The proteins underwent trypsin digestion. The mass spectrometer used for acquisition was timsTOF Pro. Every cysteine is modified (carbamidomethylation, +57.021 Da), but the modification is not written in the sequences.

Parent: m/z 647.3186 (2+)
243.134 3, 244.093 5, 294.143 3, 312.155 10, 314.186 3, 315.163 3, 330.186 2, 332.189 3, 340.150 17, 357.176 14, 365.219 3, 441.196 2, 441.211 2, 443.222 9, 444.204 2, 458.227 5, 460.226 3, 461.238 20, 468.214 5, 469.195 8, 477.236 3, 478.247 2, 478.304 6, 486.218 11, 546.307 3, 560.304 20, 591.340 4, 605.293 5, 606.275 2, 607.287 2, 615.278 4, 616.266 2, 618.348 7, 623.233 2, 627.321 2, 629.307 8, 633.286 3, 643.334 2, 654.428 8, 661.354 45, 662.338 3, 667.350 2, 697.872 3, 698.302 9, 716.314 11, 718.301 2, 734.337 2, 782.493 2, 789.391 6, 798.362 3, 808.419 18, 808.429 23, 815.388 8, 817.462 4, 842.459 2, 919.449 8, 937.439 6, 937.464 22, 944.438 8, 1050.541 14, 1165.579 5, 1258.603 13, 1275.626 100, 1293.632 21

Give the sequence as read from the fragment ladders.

The precursor is at m/z 647.3186, its charge is 2+, and its neutral mass is 1292.623 Da.

With water plus a proton (19.018) as the starting point, the y ladder from the C-terminus reads:
y 332.189: +313.171 = a gap that this step does not resolve
y 461.238: +129.049 = E
y 560.304: +99.066 = V
y 661.354: +101.050 = T
y 808.419: +147.065 = F
y 937.464: +129.045 = E
y 1050.541: +113.077 = L/I
y 1165.579: +115.038 = D
End of the y ladder to MH+: 128.05 = Q

b ladder, starting at 1.007 for a proton, read from the N-terminus:
b2 244.093: +243.086 = a gap that may be D + Q, or E + N, or G + W (this step gives no order)
b3 357.176: +113.083 = L/I
b4 486.218: +129.042 = E
b5 633.286: +147.068 = F
b6 734.337: +101.051 = T

That gives QDLEFTVE{313.171}; these steps do not settle the rest. Mass does not tell L from I, so L stands for either.

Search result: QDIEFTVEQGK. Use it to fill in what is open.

- QGK: calculated 313.175, observed 313.171
Whole peptide: calculated 1292.625 Da, measured 1292.623.

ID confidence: 99%
Fragment matches:
mz,ion
243.13,IE internal
244.09,b(2)
315.16,y(3)-NH3
332.19,y(3)
340.15,b(3)-NH3
357.18,b(3)
443.22,y(4)-H2O
444.20,y(4)-NH3
458.23,a(4)
460.23,y(8)-H2O(2+)
461.24,y(4)
468.21,b(4)-H2O
469.20,b(4)-NH3
477.24,EFTV internal
486.22,b(4)
560.30,y(5)
605.29,a(5)
615.28,b(5)-H2O
616.27,b(5)-NH3
633.29,b(5)
643.33,y(6)-H2O
661.35,y(6)
716.31,b(6)-H2O
734.34,b(6)
808.42,y(7)
815.39,b(7)-H2O
919.45,y(8)-H2O
937.46,y(8)
944.44,b(8)-H2O
1050.54,y(9)
1165.58,y(10)
1293.63,precursor